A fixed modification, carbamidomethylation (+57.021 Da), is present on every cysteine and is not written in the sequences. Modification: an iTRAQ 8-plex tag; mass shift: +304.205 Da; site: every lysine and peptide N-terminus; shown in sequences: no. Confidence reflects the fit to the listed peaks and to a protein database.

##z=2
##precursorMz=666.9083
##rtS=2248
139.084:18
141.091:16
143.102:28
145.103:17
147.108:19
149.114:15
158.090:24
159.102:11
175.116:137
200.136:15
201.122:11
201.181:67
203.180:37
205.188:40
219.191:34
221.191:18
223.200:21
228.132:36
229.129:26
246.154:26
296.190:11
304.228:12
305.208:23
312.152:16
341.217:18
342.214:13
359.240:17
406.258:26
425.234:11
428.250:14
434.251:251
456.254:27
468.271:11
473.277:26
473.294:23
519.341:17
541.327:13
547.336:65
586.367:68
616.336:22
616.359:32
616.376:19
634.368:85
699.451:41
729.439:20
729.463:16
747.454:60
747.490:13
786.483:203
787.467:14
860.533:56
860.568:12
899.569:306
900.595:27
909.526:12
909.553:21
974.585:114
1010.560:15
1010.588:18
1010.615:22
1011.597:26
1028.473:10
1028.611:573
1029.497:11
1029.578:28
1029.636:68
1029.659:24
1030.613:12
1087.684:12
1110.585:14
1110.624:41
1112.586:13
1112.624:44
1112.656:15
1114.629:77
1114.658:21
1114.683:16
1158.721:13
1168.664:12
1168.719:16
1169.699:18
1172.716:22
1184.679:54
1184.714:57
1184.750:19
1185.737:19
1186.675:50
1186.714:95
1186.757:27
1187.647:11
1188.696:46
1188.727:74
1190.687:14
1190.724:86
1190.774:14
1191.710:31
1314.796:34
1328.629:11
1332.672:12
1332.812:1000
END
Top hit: EISILNIAR (very strong, 99%)
Precursor error: -4.4 ppm
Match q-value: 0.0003
Taxon: Felis catus
Neutral mass: 1331.802 Da
Residues whose order the peaks leave open: none
Annotation: 175.116 y1 +R, 246.154 y2 +A, 359.240 y3 +I, 473.277 y4 +N, 586.367 y5 +L, 699.451 y6 +I, 786.483 y7 +S, 899.569 y8 +I, 434.251 b1 +E, 547.336 b2 +I, 634.368 b3 +S, 747.454 b4 +I, 860.533 b5 +L, 974.585 b6 +N, 1087.684 b7 +I, 1158.721 b8 +A, 158.090 y1-NH3, 229.129 y2-NH3, 342.214 y3-NH3, 456.254 y4-NH3, 616.359 b3-H2O, 729.439 b4-H2O, 406.258 a1, 519.341 a2, 1332.812 p, 341.217 int ILN, 428.250 int SILN

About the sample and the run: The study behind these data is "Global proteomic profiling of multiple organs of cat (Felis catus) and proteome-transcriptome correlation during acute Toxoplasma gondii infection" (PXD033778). Sample organism: Felis catus. Sample conditions: time: 7 days post-infection. Protease for the digest: trypsin. Acquisition was done on TripleTOF 5600.